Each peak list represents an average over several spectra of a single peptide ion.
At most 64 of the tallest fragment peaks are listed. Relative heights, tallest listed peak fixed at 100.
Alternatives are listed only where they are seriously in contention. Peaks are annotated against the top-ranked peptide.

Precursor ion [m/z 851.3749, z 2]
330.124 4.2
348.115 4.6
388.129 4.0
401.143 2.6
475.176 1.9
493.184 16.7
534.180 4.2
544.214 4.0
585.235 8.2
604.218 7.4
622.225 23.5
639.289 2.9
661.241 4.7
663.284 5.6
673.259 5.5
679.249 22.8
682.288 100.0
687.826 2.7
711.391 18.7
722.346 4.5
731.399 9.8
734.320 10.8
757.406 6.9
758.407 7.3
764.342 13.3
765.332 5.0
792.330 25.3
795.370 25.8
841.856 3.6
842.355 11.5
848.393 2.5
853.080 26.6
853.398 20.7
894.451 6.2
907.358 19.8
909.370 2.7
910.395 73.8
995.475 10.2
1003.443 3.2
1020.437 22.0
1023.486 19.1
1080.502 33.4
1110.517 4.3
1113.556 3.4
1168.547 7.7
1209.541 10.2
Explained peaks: 682.288 y5, 910.395 y7, 1080.502 y9, 795.370 y6, 792.330 b7, 622.225 b5, 679.249 b6, 1020.437 b9, 907.358 b8, 1023.486 y8, 493.184 b4, 764.342 a7, 842.355 prec-H2O^2, 734.320 y12^2, 1209.541 y10, 585.235 y4, 604.218 b5-H2O, 661.241 b6-H2O, 330.124 int(AEE), 388.129 int(EEE), 475.176 b4-H2O
Interpretation: YAEEEGIDLPYSC[Carbamidomethyl]R (confidence 0.99)
Modifications: carbamidomethylation on C13
Molecular formula: C73H108N18O27S
Share of listed intensity explained: 72%
Cleavages seen: 8 of 13
Protein match: Ferredoxin-5, chloroplastic (FDX5, P27789)
Residues: 65-78
Taxon: Zea mays
Residues the ladder does not order: Y1-A2, Y11-R14

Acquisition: Origin (species): Zea mays. Method used for fragmentation: CID.